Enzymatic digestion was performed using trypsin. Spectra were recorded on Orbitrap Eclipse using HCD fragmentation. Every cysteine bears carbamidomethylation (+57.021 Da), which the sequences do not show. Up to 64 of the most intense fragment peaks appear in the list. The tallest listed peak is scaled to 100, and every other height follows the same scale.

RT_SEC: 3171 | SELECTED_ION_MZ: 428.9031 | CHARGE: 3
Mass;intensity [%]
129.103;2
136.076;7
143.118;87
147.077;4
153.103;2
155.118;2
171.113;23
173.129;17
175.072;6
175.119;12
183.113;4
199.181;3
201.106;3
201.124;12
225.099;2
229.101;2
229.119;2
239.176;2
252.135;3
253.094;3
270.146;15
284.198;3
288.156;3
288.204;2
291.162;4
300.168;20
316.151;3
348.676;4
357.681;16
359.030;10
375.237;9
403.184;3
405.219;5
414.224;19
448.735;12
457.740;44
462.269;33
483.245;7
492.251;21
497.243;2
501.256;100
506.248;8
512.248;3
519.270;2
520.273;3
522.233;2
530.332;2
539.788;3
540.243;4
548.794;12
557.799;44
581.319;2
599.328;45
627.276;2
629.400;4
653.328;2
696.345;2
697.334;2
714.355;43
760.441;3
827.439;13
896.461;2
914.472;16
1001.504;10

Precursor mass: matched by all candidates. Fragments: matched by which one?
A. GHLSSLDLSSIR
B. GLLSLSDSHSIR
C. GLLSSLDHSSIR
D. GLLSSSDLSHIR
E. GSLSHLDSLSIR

Option C: GLLSSLDHSSIR. Match counts for b and y ions: 4 for A, 14 for B, 17 for C, 11 for D and 3 for E.

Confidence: confident
Peak identities:
y_1	175.119
y_2	288.204
y_3	375.237
y_4	462.269
y_5	599.328
y_5^2	300.168
y_6	714.355
y_6^2	357.681
y_7	827.439
y_7^2	414.224
y_8	914.472
y_8^2	457.740
y_9	1001.504
y_9^2	501.256
y_10^2	557.799
b_2	171.113
b_3	284.198
y_5-18	581.319
y_5-18^2	291.162
y_6-18	696.345
y_6-17	697.334
y_6-18^2	348.676
y_7-18^2	405.219
y_8-18	896.461
y_8-18^2	448.735
y_9-18^2	492.251
y_10-18^2	548.794
b_2-18	153.103
a_2	143.118
internal SS-28	147.077
internal LS-28	173.129
internal SS	175.072
internal LS-18	183.113
internal LS	201.124
internal HS	225.099
internal LD	229.119
internal DH	253.094
internal LSS-18	270.146
internal LSS	288.156
internal SLD	316.151
internal SSLD	403.184